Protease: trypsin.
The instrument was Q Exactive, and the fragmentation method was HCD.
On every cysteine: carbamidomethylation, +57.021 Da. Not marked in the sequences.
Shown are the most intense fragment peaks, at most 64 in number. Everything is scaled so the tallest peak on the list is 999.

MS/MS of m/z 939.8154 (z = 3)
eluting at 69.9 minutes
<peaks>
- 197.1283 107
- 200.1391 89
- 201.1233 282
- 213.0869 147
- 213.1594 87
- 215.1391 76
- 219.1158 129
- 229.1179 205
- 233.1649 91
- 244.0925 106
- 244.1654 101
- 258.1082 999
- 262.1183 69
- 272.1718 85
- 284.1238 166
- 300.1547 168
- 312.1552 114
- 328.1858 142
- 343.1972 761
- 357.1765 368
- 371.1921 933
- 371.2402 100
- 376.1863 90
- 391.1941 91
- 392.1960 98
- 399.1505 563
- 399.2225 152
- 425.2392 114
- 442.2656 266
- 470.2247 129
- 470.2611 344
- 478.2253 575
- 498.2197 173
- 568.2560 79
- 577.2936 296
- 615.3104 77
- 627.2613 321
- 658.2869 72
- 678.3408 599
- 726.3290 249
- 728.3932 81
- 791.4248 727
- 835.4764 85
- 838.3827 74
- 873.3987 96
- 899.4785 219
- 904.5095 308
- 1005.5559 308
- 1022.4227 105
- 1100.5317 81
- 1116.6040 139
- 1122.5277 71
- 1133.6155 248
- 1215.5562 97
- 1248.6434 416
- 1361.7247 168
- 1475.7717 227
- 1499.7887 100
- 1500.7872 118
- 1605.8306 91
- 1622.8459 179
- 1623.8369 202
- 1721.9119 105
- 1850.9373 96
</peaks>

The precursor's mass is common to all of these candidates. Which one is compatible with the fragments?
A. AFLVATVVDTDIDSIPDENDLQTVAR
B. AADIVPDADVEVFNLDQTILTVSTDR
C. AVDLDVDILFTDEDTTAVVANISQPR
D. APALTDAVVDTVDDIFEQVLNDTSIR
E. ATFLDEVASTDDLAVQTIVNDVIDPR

Select B (AADIVPDADVEVFNLDQTILTVSTDR).

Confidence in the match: very high
Peak identities:
  258.1082 b3+
  371.1921 b4+
  343.1972 a4+
  791.4248 y7+
  678.3408 y6+
  478.2253 y4+
  399.1505 internal PDAD
  1248.6434 y11+
  357.1765 internal LDQ
  470.2611 b5+
  627.2613 internal PDADVE
  904.5095 y8+
  1005.5559 y9+
  577.2936 y5+
  201.1233 internal TV
  442.2656 a5+
  1133.6155 y10+
  1475.7717 y13+
  229.1179 internal DI
  1623.8369 y14+ 13C
  1622.8459 y14+
  498.2197 internal PDADV
  1361.7247 y12+
  300.1547 internal ADI
  284.1238 internal PDA
  399.2225 internal ADIV
  213.0869 internal PD
  328.1858 internal DIV
  312.1552 internal VPD
  425.2392 internal DIVP
  197.1283 internal VP
  244.0925 internal DQ
  1721.9119 y15+
  1850.9373 y16+
  391.1941 y3+
  376.1863 internal EVF
  213.1594 internal IV
  215.1391 internal TI
  262.1183 internal FN